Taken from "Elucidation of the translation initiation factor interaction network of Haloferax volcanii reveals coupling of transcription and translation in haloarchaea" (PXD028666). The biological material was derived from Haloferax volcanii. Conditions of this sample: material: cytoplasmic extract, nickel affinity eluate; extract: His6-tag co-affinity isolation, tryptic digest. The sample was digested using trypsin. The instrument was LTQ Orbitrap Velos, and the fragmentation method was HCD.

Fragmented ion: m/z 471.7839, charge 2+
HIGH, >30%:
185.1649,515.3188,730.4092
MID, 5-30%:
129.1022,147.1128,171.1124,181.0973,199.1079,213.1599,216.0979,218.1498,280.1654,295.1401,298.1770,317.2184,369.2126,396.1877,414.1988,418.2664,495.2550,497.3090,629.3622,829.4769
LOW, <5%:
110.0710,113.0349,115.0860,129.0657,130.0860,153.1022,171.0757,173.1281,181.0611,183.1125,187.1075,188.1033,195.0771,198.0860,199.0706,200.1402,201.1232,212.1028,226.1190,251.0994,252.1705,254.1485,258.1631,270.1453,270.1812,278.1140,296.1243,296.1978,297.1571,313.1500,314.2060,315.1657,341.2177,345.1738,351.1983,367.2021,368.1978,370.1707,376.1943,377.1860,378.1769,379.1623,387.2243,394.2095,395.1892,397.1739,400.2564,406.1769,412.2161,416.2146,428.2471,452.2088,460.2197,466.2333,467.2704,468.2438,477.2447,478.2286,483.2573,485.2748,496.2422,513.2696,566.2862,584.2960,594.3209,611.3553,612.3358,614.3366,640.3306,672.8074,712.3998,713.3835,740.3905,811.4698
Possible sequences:
1) LVTNPTVAK (0.99)
Matched intensity: 76%; Backbone bonds with an ion: 8 of 8; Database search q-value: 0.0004; Precursor neutral mass: 941.553 Da; Order not fixed by the main ion series: none
Assigned peaks: 147.1128 is y1, 218.1498 is y2, 317.2184 is y3, 418.2664 is y4, 515.3188 is y5, 258.1631 is y5++, 629.3622 is y6, 730.4092 is y7, 829.4769 is y8, 213.1599 is b2, 314.2060 is b3, 428.2471 is b4, 129.1022 is y1-H2O, 130.0860 is y1-NH3, 200.1402 is y2-H2O, 201.1232 is y2-NH3, 400.2564 is y4-H2O, 497.3090 is y5-H2O, 611.3553 is y6-H2O, 612.3358 is y6-NH3, 712.3998 is y7-H2O, 713.3835 is y7-NH3, 811.4698 is y8-H2O, 296.1978 is b3-H2O, 185.1649 is a2, 171.1124 is VA internal, 181.0973 is PT-H2O internal, 188.1033 is TN-CO internal, 198.0860 is TN-H2O internal, 199.1079 is PT internal, 212.1028 is NP internal, 216.0979 is TN internal, 280.1654 is PTV-H2O internal, 295.1401 is TNP-H2O internal, 297.1571 is VTN-H2O internal, 298.1770 is PTV internal, 313.1500 is TNP internal, 315.1657 is VTN internal, 369.2126 is PTVA internal, 412.2161 is VTNP internal, 414.1988 is TNPT internal